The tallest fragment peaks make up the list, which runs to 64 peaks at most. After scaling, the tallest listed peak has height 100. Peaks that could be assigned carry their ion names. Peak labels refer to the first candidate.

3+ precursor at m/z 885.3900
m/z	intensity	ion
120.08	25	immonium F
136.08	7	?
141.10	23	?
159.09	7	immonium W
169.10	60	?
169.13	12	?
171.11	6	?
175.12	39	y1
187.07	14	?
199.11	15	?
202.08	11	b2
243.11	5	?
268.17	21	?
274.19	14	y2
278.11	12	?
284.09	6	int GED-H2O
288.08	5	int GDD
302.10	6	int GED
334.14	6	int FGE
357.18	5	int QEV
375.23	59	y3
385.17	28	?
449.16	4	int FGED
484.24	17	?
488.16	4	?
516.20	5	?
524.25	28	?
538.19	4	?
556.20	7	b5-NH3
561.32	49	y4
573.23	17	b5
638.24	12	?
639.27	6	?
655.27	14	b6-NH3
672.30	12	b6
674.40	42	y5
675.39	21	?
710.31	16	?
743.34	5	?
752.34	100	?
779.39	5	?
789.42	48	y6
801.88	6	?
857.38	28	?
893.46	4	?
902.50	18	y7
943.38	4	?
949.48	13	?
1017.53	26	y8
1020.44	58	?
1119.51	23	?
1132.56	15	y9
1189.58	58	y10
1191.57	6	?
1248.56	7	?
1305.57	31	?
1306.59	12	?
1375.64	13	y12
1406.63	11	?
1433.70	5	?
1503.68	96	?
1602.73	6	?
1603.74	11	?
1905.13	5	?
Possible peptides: {"SNNQEVSAFGEDGEGDDLDLWTVR picked at isotope +1": "probable, 90%"}
Modifications: none
Cleavages seen: 14 of 23
Source protein: Stromal cell-derived factor 2-like protein 1 (SDF2L1, Q9HCN8)
Taxon: Homo sapiens
Measured neutral mass: 2653.148 Da (M+1 peak)
Residues the ladder does not order: S1-N2, N3-E5, S7-D12, G13-E14

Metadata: Sample origin: Homo sapiens. The fragments were produced by HCD.